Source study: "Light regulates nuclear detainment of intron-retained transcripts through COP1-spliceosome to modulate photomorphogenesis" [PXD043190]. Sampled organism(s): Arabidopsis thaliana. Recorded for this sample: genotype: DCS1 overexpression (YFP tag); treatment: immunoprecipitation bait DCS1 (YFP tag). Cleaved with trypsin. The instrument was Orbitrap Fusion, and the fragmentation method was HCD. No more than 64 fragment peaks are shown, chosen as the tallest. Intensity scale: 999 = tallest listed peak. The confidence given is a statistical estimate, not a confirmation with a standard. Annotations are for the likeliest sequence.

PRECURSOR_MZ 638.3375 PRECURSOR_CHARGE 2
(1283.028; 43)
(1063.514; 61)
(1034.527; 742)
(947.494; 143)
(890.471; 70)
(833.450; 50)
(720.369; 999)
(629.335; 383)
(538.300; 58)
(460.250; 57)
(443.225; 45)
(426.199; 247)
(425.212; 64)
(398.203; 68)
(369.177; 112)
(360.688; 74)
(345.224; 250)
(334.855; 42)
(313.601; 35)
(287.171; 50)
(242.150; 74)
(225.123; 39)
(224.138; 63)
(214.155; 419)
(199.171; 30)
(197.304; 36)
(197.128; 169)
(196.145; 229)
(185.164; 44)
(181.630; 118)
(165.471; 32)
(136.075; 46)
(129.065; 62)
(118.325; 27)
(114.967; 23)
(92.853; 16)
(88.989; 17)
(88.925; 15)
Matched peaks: Y immonium 136.075, a2 214.155, b2-H2O 224.138, b2-NH3 225.123, b2 242.150, y3 345.224, y6++ 360.688, b4-NH3 369.177, b5-H2O 425.212, b5-NH3 426.199, b5 443.225, y4 460.250, b6-H2O 538.300, parent-H2O++ 629.335, y6 720.369, y7 833.450, y8 890.471, y9 947.494, y10 1034.527
Putative peptide: QISGGIPYDIGR (99%)
Mods: none
Bonds covered: 7 of 11
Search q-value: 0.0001
Specificity: one end was not made by the enzyme
Order not shown by the fragments: Q1-I2, P7-Y8, I10-R12